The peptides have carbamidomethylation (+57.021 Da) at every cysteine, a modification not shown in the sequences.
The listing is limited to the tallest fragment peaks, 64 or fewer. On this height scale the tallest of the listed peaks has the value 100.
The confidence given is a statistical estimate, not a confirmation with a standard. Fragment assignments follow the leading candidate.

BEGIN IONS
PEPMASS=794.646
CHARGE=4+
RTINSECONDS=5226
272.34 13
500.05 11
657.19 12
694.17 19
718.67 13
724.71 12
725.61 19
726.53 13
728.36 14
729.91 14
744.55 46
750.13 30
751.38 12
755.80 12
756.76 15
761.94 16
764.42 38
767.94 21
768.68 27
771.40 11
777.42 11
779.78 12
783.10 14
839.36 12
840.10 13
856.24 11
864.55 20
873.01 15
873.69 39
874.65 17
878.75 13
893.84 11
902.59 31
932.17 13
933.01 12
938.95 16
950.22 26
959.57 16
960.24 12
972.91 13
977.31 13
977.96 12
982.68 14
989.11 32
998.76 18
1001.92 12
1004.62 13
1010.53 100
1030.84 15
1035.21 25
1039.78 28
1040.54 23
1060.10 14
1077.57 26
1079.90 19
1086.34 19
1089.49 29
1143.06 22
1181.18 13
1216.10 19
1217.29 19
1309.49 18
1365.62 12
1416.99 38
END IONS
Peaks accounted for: 272.34 (a2); 744.55 (y7); 750.13 (b14(2+)); 764.42 (y20(3+)); 839.36 (y14(2+)); 873.69 (y8); 959.57 (y26(3+)); 989.11 (y17(2+)); 998.76 (b9); 1004.62 (y9); 1039.78 (y18(2+)); 1086.34 (b19(2+)); 1089.49 (y19(2+)); 1181.18 (y21(2+)); 1216.10 (b21(2+)); 1309.49 (b23(2+)); 1416.99 (b25(2+))
First choice: WISLNTVALVTDNAVYHWSMEGESQPVK at M+1 [50%]; or WISLNTVALVTDN[Deamidated]AVYHWSMEGESQPVK [25%]
The 1 Da shift has two readings: isotope or deamidation.

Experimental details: Sample species: Mus musculus. Sample details: run type: fraction series; material: brain; extract: whole proteome, in-gel tryptic digest; fraction: 3. Digestion: trypsin. The instrument was LTQ Orbitrap, and the fragmentation method was CID. Fragment masses are of low resolution, good to about 0.5 m/z.